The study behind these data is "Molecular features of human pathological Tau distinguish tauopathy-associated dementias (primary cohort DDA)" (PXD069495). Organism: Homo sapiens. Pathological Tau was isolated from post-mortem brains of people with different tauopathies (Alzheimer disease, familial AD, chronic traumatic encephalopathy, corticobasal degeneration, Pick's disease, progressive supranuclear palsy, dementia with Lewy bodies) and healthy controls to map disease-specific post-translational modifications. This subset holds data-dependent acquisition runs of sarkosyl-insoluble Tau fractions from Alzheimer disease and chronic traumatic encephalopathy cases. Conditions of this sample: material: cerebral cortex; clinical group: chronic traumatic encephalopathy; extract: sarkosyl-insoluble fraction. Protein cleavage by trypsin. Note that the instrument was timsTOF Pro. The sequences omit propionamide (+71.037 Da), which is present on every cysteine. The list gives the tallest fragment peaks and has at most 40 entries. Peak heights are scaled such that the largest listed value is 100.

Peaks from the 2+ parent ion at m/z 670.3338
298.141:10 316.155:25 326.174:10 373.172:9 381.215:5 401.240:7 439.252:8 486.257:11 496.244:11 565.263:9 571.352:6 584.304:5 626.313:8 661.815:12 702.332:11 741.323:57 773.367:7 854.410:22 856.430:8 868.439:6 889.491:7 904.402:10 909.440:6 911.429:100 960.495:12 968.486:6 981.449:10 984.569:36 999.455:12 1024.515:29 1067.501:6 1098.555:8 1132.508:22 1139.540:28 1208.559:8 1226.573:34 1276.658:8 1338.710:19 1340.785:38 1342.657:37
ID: ISDLGLACDFSK
Estimated confidence: 0.99
Mods: only the fixed ones; Formula: C58H94N14O20S; Mass error: +3.1 ppm; Explained intensity: 53%; Bonds covered: 8 of 11; Order taken from the database: A7-C8, F10-K12
Interpreted peaks:
* 911.429 = y8
* 741.323 = y6
* 1226.573 = y11
* 1024.515 = y9
* 1139.540 = y10
* 316.155 = b3
* 854.410 = y7
* 661.815 = parent-NH3(2+)
* 486.257 = b5
* 496.244 = y4
* 298.141 = b3-H2O
* 373.172 = int SDLG
* 1208.559 = y11-H2O
* 381.215 = y3